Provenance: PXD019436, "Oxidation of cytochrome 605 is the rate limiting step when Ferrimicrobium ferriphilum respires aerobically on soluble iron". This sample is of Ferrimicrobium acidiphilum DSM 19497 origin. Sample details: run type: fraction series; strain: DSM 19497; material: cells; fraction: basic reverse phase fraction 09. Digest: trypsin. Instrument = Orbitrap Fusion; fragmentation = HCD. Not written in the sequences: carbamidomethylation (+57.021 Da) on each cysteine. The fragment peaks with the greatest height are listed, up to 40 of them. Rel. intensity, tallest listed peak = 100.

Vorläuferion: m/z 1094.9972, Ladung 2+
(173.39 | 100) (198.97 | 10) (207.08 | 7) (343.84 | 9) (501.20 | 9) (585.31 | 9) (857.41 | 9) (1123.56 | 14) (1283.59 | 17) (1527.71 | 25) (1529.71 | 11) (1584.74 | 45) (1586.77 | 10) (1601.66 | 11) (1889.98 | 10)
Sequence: VGGDEFGPFCTFDEEILTR
Chance of being right: 60%
Measured neutral mass: 2187.980 Da
Fragment annotation:
y13: 1584.74
y12: 1527.71
y10: 1283.59
y9: 1123.56
y14-H2O^2: 857.41